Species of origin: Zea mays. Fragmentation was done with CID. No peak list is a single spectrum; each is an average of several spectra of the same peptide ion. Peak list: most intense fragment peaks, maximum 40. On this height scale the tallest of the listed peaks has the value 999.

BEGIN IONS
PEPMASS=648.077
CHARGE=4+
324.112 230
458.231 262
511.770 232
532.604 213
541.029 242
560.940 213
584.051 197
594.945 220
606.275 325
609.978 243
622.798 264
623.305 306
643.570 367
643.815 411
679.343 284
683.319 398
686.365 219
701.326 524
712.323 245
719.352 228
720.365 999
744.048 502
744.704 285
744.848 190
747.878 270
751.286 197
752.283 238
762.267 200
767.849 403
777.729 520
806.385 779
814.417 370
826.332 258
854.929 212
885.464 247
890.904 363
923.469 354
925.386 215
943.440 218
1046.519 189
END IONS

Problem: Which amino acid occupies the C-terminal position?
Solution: R, that is, arginine.

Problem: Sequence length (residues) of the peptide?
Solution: It has 22 residues.

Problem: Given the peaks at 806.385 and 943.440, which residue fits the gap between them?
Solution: The step is 137.055; histidine (H) has residue mass 137.059 and matches it.

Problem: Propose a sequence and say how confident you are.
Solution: EETADVVHLTHLTSLHSIYHMR
Chance of being right: 0.99

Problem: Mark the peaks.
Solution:
* 532.604 = y13^3+
* 606.275 = y4
* 622.798 = y10^2+
* 623.305 = y10^2+ iso1
* 643.570 = precursor-H2O^4+
* 643.815 = precursor-NH3^4+
* 679.343 = y11^2+
* 719.352 = y5
* 720.365 = y18^3+
* 744.048 = y19^3+
* 747.878 = y12^2+
* 777.729 = y20^3+
* 806.385 = y6
* 854.929 = y14^2+
* 923.469 = y15^2+
* 943.440 = y7

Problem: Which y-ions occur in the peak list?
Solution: y4, y5, y6, y7, y10, y11, y12, y13, y14, y15, y18, y19 and y20.

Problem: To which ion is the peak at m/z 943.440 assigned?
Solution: Assignment for m/z 943.440: y7, i.e. the last 7 residues (HSIYHMR), charge 1+.

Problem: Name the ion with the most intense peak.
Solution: The peak at m/z 720.365 belongs to y18^3+, i.e. the last 18 residues (DVVHLTHLTSLHSIYHMR), charge 3+.